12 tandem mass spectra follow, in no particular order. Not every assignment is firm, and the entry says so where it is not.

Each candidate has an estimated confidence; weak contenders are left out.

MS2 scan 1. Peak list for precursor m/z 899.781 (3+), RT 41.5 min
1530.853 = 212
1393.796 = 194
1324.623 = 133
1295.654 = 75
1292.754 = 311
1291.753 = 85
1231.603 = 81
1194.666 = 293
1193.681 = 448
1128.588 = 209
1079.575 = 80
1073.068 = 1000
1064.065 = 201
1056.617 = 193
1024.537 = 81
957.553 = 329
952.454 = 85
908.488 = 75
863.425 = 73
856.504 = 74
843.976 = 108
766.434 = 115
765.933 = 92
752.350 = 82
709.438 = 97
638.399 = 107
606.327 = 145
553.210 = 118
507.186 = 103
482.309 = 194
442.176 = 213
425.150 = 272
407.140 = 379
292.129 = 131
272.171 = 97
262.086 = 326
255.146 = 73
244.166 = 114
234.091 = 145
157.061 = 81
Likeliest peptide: C(+71.04)SYQPTMEGVHTVHVTFAGVPIPR
Conf.: favoured
Annotation: [(272.17, "y2"), (482.31, "y4"), (638.40, "y6"), (709.44, "y7"), (856.50, "y8"), (957.55, "y9"), (1056.62, "y10"), (1193.68, "y11"), (1292.75, "y12"), (1393.80, "y13"), (1530.85, "y14"), (765.93, "y14^2+"), (843.98, "y16^2+"), (908.49, "y17^2+"), (1024.54, "y19^2+"), (1073.07, "y20^2+"), (262.09, "b2"), (425.15, "b3"), (553.21, "b4"), (255.15, "y2-NH3"), (1064.07, "y20-H2O^2+"), (1128.59, "y21-NH3^2+"), (407.14, "b3-H2O"), (234.09, "a2"), (292.13, "int. YQ"), (766.43, "y14^2+ isotope")]

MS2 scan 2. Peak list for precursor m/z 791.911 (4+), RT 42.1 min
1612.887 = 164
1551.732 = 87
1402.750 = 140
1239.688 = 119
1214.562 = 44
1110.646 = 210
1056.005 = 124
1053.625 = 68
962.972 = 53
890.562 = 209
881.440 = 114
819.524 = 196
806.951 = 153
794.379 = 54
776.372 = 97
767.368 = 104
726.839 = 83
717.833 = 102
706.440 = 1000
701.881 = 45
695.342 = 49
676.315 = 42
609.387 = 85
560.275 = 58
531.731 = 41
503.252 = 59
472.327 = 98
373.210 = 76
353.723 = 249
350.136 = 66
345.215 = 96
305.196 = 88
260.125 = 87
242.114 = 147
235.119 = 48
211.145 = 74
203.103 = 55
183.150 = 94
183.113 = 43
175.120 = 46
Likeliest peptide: NGHDSELLRSLAEELPLEQGFTIVFHGR
Conf.: outside chance
Annotation: [(175.12, "y1"), (1551.73, "b14"), (776.37, "b14^2+"), (881.44, "b16^2+"), (767.37, "b14-H2O^2+")]

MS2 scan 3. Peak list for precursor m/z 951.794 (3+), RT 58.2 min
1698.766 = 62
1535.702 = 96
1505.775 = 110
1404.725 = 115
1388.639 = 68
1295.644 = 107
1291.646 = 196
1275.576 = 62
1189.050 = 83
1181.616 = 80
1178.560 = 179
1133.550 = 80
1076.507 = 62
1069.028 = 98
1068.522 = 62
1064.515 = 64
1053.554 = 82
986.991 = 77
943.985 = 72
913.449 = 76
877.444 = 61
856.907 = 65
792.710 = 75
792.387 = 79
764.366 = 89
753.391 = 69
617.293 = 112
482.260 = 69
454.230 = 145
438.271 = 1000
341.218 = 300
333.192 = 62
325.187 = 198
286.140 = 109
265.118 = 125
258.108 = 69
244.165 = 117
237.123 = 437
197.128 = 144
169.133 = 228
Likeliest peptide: TYPVQEYFLEDC(+71.04)IQMTHFVPPPK
Conf.: favoured
Annotation: [(244.17, "y2"), (341.22, "y3"), (438.27, "y4"), (1053.55, "y9"), (1181.62, "y10"), (792.39, "y13^2+"), (856.91, "y14^2+"), (913.45, "y15^2+"), (986.99, "y16^2+"), (1068.52, "y17^2+"), (265.12, "b2"), (237.12, "a2"), (169.13, "int. PV-CO"), (197.13, "int. PV"), (258.11, "int. QE"), (325.19, "int. PVQ"), (454.23, "int. PVQE"), (617.29, "int. PVQEY"), (764.37, "int. PVQEYF"), (1069.03, "y17^2+ isotope")]

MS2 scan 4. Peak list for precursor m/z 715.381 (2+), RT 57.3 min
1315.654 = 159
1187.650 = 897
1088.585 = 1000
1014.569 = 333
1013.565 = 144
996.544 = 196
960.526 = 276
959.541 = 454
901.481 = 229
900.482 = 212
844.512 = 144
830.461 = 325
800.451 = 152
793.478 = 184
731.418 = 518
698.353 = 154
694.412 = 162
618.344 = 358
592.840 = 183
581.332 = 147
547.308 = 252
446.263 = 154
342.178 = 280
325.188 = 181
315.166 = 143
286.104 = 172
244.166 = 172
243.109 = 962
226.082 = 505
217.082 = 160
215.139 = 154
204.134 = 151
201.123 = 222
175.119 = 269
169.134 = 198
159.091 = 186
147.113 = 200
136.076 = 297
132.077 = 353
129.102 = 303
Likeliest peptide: NQVEDLLATLE(+57.02)K
Conf.: favoured
Annotation: [(147.11, "y1"), (446.26, "y3"), (547.31, "y4"), (618.34, "y5"), (844.51, "y7"), (959.54, "y8"), (1088.59, "y9"), (1187.65, "y10"), (243.11, "b2"), (342.18, "b3"), (129.10, "y1-H2O"), (315.17, "y2-H2O"), (226.08, "b2-NH3"), (215.14, "int. TL")]

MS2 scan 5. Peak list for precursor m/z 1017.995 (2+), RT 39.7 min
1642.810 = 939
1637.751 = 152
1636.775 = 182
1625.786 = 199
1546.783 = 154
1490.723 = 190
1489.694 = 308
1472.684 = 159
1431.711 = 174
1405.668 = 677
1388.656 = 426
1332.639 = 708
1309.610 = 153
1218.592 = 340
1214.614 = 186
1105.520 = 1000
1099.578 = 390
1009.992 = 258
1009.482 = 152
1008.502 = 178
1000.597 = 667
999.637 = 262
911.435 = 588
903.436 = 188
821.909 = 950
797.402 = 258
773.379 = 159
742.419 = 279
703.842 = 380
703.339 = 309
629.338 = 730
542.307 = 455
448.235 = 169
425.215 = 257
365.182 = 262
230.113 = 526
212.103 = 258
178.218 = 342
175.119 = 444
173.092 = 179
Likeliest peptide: TAGYPNVNIH(+57.02)NFTTSWR
Conf.: probable
Elemental formula: C91H131N27O27; Calculated mass: 2033.9708 Da; Protein: Spectrin beta chain, non-erythrocytic 1 (SPTBN1, Q01082)
Annotation: [(175.12, "y1"), (448.24, "y3"), (797.40, "y6"), (911.44, "y7"), (1105.52, "y8"), (1218.59, "y9"), (1332.64, "y10"), (1431.71, "y11"), (773.38, "y12^2+"), (1642.81, "y13"), (821.91, "y13^2+"), (903.44, "y14^2+"), (173.09, "b2"), (230.11, "b3"), (703.34, "b7"), (1625.79, "y13-NH3"), (212.10, "b3-H2O"), (1009.48, "precursor-NH3^2+"), (425.22, "int. PNVN"), (1009.99, "precursor-NH3^2+ isotope")]

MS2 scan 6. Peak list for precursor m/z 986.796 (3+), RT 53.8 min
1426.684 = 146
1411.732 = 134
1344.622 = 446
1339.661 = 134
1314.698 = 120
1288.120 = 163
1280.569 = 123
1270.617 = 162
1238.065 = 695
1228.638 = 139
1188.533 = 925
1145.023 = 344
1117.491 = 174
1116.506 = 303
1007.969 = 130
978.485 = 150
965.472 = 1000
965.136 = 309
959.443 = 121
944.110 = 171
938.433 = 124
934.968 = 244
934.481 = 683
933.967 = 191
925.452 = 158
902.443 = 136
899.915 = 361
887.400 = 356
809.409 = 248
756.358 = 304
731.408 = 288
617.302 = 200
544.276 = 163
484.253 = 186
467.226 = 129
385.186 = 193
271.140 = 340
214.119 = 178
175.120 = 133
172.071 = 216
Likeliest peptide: NGVNVVSGPVFDFDYDGRC(+57.02)D(+14.02)SLENLR
Conf.: outside chance
Alternatives: NGVNVVSGPVFDFDYDGR(+14.02)C(+57.02)DSLENLR - outside chance
Same sequence; the site is what is uncertain.
Annotation (top candidate): [(175.12, "y1"), (731.41, "y6"), (617.30, "y10^2+"), (756.36, "y12^2+"), (887.40, "y14^2+"), (1116.51, "y18^2+"), (1145.02, "y19^2+"), (1188.53, "y20^2+"), (1238.07, "y21^2+"), (1344.62, "y23^2+"), (172.07, "b2"), (271.14, "b3"), (385.19, "b4"), (484.25, "b5"), (467.23, "b5-NH3"), (214.12, "int. VN")]

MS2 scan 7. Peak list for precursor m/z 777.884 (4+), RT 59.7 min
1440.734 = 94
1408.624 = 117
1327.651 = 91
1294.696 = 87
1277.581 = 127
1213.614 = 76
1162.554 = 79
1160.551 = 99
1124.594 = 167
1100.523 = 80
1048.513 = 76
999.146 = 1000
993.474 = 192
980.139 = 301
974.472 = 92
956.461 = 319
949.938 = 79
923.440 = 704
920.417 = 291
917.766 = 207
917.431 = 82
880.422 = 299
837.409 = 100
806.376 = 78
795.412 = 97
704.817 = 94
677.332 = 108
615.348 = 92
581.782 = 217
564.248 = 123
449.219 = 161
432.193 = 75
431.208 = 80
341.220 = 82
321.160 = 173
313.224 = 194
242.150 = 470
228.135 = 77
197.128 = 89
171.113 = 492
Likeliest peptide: IGAVEEELNRVTELFMDNKNELDQC(+71.04)K
Conf.: favoured
Annotation: [(321.16, "y2"), (449.22, "y3"), (564.25, "y4"), (677.33, "y5"), (806.38, "y6"), (920.42, "y7"), (1048.51, "y8"), (1162.55, "y9"), (581.78, "y9^2+"), (1277.58, "y10"), (1408.62, "y11"), (704.82, "y11^2+"), (949.94, "y15^2+"), (837.41, "y20^3+"), (880.42, "y21^3+"), (923.44, "y22^3+"), (956.46, "y23^3+"), (980.14, "y24^3+"), (999.15, "y25^3+"), (171.11, "b2"), (242.15, "b3"), (341.22, "b4"), (1440.73, "b13"), (431.21, "y3-H2O"), (432.19, "y3-NH3"), (313.22, "a4"), (228.14, "int. LN")]

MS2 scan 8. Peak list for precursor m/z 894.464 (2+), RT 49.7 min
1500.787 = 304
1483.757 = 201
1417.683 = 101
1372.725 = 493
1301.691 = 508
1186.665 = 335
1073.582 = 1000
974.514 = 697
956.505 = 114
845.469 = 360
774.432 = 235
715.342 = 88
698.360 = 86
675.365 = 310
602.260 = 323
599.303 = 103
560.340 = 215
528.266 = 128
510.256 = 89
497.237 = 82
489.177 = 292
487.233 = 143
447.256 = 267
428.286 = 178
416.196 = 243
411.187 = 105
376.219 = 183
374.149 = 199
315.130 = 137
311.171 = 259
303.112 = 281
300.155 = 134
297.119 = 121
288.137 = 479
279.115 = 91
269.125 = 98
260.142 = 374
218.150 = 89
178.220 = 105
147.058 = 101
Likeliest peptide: IC(+71.04)QADIVEAVDIASAAK
Conf.: favoured
Annotation: [(218.15, "y2"), (376.22, "y4"), (447.26, "y5"), (560.34, "y6"), (675.37, "y7"), (774.43, "y8"), (845.47, "y9"), (974.51, "y10"), (1073.58, "y11"), (1186.67, "y12"), (1301.69, "y13"), (1372.73, "y14"), (1500.79, "y15"), (288.14, "b2"), (416.20, "b3"), (487.23, "b4"), (602.26, "b5"), (715.34, "b6"), (956.51, "y10-H2O"), (1483.76, "y15-NH3"), (260.14, "a2"), (300.16, "int. ADI"), (303.11, "int. C(+71.04)Q"), (315.13, "int. QAD"), (374.15, "int. C(+71.04)QA"), (489.18, "int. C(+71.04)QAD")]

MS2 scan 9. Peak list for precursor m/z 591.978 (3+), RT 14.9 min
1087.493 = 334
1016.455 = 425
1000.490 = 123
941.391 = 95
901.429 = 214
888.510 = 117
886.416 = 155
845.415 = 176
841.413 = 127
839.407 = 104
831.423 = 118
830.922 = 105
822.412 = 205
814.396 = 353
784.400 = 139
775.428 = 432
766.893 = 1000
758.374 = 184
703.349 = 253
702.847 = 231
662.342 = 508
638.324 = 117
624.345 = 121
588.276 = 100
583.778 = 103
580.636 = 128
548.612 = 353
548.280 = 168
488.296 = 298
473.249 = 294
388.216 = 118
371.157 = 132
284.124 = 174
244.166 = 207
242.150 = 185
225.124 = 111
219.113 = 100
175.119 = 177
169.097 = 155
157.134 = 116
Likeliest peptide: no confident match

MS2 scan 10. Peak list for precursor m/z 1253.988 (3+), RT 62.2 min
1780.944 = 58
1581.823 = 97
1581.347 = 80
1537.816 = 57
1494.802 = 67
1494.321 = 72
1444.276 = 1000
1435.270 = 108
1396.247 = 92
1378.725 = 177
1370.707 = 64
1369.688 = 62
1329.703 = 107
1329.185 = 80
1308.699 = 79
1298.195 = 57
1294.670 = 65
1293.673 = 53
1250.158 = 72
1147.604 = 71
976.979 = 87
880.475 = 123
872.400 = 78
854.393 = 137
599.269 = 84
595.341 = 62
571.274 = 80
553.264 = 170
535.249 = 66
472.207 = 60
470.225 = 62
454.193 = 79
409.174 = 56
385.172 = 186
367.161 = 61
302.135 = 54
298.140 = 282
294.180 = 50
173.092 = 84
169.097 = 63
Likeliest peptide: TAEPAESSVPPVTSIGIDNLGLKLEENLQETHSAVL via the M+1 peak
Conf.: uncertain
Annotation: [(1780.94, "y16"), (1444.28, "y27^2+"), (173.09, "b2"), (302.14, "b3"), (470.23, "b5"), (599.27, "b6"), (872.40, "b9"), (1435.27, "y27-H2O^2+"), (854.39, "b9-H2O"), (571.27, "a6"), (294.18, "int. VPP"), (298.14, "int. AEP"), (385.17, "int. PAES"), (472.21, "int. PAESS"), (595.34, "int. PPVTSI")]

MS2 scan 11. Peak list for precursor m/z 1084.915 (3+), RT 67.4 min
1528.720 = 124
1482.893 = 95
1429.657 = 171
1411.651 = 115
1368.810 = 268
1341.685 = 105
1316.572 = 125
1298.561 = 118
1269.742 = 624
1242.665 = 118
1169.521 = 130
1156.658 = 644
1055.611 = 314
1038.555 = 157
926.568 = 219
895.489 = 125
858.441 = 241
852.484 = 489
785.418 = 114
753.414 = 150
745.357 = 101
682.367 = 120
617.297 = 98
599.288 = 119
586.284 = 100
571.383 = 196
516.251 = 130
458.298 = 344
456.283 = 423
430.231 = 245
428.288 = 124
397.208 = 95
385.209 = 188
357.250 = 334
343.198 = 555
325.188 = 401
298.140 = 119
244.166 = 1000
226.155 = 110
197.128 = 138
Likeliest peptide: LTQLPEAVGEC(+71.04)ESLTELVLTENQLLTLPK
Conf.: favoured
Annotation: [(244.17, "y2"), (357.25, "y3"), (458.30, "y4"), (571.38, "y5"), (926.57, "y8"), (1055.61, "y9"), (1156.66, "y10"), (1269.74, "y11"), (1368.81, "y12"), (343.20, "b3"), (456.28, "b4"), (753.41, "b7"), (852.48, "b8"), (1038.56, "b10"), (226.16, "y2-H2O"), (197.13, "b2-H2O"), (325.19, "b3-H2O"), (1411.65, "b13-NH3"), (428.29, "a4"), (298.14, "int. PEA"), (397.21, "int. PEAV")]

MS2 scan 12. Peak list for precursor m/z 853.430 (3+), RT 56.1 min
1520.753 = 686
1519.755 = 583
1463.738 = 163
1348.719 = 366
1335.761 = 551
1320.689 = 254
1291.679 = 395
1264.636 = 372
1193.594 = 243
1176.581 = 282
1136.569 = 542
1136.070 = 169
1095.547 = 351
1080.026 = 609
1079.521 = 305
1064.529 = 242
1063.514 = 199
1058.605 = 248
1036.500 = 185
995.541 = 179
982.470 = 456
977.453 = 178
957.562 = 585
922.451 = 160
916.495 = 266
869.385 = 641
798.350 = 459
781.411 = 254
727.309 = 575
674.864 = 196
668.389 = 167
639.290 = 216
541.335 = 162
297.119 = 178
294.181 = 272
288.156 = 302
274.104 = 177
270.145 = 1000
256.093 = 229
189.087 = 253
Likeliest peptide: unknown

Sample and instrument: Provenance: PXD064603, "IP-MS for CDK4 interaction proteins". Taxonomy: Homo sapiens. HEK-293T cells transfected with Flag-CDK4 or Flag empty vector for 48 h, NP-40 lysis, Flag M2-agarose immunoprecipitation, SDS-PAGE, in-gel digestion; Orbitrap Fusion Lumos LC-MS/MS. The peptides result from digestion with trypsin. Spectra from Orbitrap Fusion Lumos, fragmentation method HCD.